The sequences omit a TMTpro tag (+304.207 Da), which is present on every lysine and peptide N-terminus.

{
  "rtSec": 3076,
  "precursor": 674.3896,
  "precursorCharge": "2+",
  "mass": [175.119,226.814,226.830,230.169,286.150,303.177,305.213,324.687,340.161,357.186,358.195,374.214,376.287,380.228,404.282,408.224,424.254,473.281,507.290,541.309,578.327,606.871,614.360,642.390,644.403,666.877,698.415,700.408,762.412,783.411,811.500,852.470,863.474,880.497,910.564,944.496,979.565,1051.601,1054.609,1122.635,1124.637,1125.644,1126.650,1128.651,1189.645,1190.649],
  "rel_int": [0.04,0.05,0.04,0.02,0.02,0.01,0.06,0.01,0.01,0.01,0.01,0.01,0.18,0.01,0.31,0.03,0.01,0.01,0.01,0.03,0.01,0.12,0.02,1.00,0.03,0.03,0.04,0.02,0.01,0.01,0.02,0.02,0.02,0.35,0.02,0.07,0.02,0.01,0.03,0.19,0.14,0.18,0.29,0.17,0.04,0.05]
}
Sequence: VPM[Oxidation]NIVAQR
Assignment confidence: secure, 99%
PTMs: oxidation on M3; Elemental formula: C52[13C]7H103N15[15N]2O16S; Calculated monoisotopic mass: 1346.7665 Da; Mass error: -1.4 ppm; Explained intensity: 57%; Backbone bonds with an ion: 7 of 8; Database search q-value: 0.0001; Precursor neutral mass: 1346.765 Da
Fragment ions: 175.119 is y1; 286.150 is y2-NH3; 303.177 is y2; 305.213 is whole tag; 357.186 is y3-NH3; 374.214 is y3; 376.287 is a1; 404.282 is b1; 473.281 is y4; 642.390 is p-CH4SO²⁺; 698.415 is b4-CH4SO; 700.408 is y6; 762.412 is b4; 811.500 is b5-CH4SO; 880.497 is y8-CH4SO; 910.564 is b6-CH4SO; 944.496 is y8

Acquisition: Proteins were cut into peptides with trypsin. Instrument = Orbitrap Fusion Lumos.